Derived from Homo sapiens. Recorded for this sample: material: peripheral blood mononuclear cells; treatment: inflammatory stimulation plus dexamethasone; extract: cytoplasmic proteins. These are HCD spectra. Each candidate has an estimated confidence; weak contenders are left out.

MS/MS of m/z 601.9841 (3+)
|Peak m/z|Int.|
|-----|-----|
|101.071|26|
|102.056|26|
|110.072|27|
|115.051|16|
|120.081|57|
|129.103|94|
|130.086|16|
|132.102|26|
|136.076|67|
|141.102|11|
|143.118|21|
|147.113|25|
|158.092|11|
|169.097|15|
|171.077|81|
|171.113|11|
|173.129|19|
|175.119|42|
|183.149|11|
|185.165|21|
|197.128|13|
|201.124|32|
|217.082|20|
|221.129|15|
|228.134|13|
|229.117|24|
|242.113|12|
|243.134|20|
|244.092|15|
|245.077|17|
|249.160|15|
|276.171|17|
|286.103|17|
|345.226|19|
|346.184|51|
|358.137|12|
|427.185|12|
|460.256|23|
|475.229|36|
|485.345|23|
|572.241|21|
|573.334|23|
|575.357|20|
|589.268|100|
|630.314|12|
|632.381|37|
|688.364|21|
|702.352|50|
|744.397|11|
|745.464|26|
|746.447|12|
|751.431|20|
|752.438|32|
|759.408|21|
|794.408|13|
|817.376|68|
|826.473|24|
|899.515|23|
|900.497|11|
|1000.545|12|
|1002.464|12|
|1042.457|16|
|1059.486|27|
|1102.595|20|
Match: KFSLVGIGGQDLNEGNR (confident)
Precursor mass error: +1.6 ppm; Share of listed intensity explained: 41%; Bond coverage: 11 of 16; Protein: Plastin-2 (LCP1, P13796); Protein positions: 472-488; Organism: Homo sapiens; Precursor neutral mass: 1802.930 Da
Identified fragments: [(175.119, "y1"), (346.184, "y3"), (475.229, "y4"), (589.268, "y5"), (702.352, "y6"), (817.376, "y7"), (1002.464, "y9"), (1059.486, "y10"), (276.171, "b2"), (575.357, "b5"), (632.381, "b6"), (745.464, "b7"), (1102.595, "b11"), (158.092, "y1-NH3"), (572.241, "y5-NH3"), (1042.457, "y10-NH3"), (228.134, "internal GIG"), (358.137, "internal GGQD"), (101.071, "immonium Q"), (102.056, "immonium E"), (120.081, "immonium F")]